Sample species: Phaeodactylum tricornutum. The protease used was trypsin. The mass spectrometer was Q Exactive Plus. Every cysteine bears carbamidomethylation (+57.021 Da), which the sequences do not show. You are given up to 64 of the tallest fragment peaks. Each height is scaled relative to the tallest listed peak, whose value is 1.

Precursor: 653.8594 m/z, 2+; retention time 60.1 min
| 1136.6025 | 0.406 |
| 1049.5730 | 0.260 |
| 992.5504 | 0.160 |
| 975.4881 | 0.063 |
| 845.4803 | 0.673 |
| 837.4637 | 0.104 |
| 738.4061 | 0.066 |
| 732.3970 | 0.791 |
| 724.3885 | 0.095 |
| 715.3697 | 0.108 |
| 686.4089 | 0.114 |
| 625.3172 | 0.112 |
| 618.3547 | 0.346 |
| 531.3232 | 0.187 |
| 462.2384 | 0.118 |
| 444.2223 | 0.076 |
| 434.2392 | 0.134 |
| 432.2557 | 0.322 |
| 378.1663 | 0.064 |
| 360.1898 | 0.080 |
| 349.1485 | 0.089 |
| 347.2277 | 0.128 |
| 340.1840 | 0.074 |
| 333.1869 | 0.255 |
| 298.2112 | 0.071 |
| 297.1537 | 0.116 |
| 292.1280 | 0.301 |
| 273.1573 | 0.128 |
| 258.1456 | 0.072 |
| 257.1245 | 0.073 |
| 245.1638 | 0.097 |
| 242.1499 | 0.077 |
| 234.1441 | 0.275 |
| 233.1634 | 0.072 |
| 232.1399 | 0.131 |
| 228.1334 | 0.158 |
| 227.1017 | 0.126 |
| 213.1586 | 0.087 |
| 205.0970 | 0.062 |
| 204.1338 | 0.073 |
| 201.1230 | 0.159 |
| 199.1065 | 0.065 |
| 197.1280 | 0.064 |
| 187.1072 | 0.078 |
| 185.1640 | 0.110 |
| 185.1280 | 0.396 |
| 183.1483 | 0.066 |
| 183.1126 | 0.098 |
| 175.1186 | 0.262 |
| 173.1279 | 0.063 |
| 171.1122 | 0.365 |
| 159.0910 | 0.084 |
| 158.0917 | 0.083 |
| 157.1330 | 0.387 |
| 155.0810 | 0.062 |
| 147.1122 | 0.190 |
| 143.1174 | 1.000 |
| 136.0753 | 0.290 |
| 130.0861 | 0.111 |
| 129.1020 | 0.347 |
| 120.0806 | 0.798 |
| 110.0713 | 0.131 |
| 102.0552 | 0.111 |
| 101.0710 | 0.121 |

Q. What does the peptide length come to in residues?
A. 13 amino acid residues.

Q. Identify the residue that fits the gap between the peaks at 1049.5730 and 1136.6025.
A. The gap equals 87.0295 and corresponds to serine (S), which has a residue mass of 87.0320.

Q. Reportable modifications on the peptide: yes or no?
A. No modifications to list.

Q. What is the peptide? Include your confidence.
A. GISGFLNSVVTGR 0.99

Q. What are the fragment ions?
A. 143.1174 (a(2)), 120.0806 (imm(F)), 732.3970 (y(7)), 845.4803 (y(8)), 1136.6025 (y(11)), 171.1122 (b(2)), 618.3547 (y(6)), 432.2557 (y(4)), 292.1280 (int SGF), 175.1186 (y(1)), 1049.5730 (y(10)), 333.1869 (y(3)), 531.3232 (y(5)), 992.5504 (y(9)), 201.1230 (int IS), 228.1334 (int LN), 434.2392 (a(5)), 232.1399 (y(2)), 462.2384 (b(5)), 297.1537 (b(4)-H2O), 715.3697 (y(7)-NH3), 183.1126 (int IS-H2O), 158.0917 (y(1)-NH3), 187.1072 (int SV), 444.2223 (b(5)-H2O), 258.1456 (b(3)), 173.1279 (int IS-CO), 205.0970 (int GF)

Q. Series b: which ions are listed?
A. b2, b3 and b5.

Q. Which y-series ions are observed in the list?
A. y1, y2, y3, y4, y5, y6, y7, y8, y9, y10 and y11.

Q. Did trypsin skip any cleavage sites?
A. Zero.

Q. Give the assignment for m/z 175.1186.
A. Ion: y(1). m/z: 175.1186. Corresponds to the last residue (R), charge 1+.